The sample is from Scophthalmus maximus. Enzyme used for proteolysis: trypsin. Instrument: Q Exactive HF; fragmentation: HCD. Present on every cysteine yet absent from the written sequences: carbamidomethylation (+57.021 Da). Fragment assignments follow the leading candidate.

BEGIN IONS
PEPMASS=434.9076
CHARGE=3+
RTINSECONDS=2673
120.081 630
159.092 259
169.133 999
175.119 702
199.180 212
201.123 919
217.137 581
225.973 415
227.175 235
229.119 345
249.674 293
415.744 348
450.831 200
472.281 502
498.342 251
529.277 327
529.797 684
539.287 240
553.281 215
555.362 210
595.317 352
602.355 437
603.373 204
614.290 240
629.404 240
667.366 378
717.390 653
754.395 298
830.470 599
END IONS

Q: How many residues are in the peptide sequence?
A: The peptide is 11 residues long.

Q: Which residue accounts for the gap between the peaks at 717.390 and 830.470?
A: With a residue mass of 113.084, leucine or isoleucine (L/I) matches the gap of 113.080.

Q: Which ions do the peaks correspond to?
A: 175.119: y1 | 602.355: y5 | 717.390: y6 | 830.470: y7 | 415.744: y7^2 | 472.281: y8^2 | 529.797: y9^2 | 595.317: y10^2 | 217.137: a2 | 199.180: int. LL-CO | 201.123: int. DL-CO | 227.175: int. LL | 229.119: int. DL

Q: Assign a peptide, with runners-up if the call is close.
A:
1) LMDLLDEGLKR 99%

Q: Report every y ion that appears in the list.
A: y1, y5, y6, y7, y8, y9 and y10.